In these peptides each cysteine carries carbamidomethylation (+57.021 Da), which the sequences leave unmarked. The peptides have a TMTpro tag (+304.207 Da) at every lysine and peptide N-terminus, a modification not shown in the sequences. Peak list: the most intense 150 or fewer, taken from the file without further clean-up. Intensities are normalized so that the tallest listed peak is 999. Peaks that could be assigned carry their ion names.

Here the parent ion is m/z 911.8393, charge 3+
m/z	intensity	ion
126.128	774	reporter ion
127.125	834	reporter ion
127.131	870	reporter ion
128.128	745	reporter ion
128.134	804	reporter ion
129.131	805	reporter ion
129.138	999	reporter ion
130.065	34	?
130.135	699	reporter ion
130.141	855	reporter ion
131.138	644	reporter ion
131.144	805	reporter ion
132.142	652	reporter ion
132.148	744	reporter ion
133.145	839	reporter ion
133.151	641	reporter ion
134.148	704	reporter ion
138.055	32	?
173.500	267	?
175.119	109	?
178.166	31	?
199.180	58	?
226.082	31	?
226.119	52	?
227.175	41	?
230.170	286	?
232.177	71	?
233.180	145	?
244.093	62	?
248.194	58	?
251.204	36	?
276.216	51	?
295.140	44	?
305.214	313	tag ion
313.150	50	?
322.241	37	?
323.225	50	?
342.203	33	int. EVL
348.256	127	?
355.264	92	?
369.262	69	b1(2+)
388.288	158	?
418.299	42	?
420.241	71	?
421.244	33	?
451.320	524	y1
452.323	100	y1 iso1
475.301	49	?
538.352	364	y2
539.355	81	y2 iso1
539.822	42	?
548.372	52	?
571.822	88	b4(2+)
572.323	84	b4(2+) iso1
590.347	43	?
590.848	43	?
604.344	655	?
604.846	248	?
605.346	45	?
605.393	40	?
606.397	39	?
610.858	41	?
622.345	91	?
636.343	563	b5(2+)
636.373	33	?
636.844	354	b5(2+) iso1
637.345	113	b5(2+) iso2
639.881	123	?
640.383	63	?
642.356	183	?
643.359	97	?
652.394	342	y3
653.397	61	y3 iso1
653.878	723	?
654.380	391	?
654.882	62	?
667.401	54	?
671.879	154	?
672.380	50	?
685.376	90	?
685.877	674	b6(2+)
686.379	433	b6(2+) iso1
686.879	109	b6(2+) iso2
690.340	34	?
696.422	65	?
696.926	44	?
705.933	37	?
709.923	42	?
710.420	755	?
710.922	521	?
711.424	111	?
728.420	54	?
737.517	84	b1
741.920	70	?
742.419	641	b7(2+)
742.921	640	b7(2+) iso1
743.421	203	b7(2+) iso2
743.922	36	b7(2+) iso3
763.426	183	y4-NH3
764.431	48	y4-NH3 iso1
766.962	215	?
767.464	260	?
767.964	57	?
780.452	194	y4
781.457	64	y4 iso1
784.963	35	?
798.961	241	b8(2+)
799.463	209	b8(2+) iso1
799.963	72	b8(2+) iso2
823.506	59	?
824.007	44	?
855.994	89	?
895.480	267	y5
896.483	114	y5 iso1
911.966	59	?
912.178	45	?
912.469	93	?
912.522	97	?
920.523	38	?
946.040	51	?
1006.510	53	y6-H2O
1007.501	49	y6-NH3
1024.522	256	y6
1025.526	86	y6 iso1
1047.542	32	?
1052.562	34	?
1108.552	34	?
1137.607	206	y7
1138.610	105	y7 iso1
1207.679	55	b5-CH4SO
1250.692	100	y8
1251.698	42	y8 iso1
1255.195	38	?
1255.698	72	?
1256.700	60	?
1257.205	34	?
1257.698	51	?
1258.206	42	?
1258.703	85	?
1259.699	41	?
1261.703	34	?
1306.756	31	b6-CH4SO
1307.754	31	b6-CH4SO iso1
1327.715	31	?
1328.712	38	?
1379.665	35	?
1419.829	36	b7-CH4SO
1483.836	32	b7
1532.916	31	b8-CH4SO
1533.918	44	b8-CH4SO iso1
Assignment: KM[+15.9949]EEEVLLLEDQNSK (secure, 99%)
Calculated monoisotopic mass: 2732.5088 Da; Precursor error: -4.6 ppm; Order taken from the database: M2-E4

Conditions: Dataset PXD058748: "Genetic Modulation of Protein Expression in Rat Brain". Source organism: Rattus norvegicus. Sample conditions: material: whole brain. Cleavage enzyme: trypsin. MS/MS on Orbitrap Fusion, fragmentation by HCD.